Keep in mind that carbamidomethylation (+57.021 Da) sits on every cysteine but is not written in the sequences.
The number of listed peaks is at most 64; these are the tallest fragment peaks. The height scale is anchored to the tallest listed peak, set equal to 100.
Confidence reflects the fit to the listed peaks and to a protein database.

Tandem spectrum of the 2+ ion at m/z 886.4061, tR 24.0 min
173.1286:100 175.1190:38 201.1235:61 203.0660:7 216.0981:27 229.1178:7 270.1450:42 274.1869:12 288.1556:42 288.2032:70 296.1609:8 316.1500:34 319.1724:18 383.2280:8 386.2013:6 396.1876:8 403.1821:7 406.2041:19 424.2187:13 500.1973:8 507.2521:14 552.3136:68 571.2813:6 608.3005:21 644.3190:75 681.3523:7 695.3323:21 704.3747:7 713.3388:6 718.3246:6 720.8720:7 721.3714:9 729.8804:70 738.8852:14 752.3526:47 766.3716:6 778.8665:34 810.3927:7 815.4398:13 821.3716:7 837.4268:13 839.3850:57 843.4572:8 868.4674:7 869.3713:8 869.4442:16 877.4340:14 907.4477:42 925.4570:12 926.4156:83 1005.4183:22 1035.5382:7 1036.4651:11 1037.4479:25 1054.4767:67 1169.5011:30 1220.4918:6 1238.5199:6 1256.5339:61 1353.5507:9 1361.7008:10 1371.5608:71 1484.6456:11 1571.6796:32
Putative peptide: SLSLDSDQSSGSTTSGSR (0.90)
PTMs: none
Share of listed intensity explained: 61%
Backbone bonds with an ion: 15 of 17
Source protein: Myotubularin-related protein 5 (SBF1, O95248)
Residues: 1724-1741
Precursor neutral mass: 1770.798 Da
Order not fixed by the main ion series: S1-L2, G16-S17
Peak annotations: a2 173.1286, y1 175.1190, b2 201.1235, int DS 203.0660, int QS 216.0981, int LD 229.1178, b3-H2O 270.1450, b3 288.1556, int SLD 316.1500, y3 319.1724, b4-H2O 383.2280, int SLDS 403.1821, y4 406.2041, y5 507.2521, y6 608.3005, y7 695.3323, b7 718.3246, y8 752.3526, y9-H2O 821.3716, y9 839.3850, y10 926.4156, y11-H2O 1036.4651, y11-NH3 1037.4479, y11 1054.4767, y12 1169.5011, y13-H2O 1238.5199, y13 1256.5339, y14-H2O 1353.5507, y14 1371.5608, y15 1484.6456, y16 1571.6796

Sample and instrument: The sample analysed here came from Homo sapiens. Sample conditions: clinical group: histologically normal; time: adult; material: CD4+ T cells; extract: basic reversed-phase peptide fractionation; method: basic reversed-phase fractionation, LTQ Orbitrap Elite; fraction: 24. Peptides were fragmented with HCD.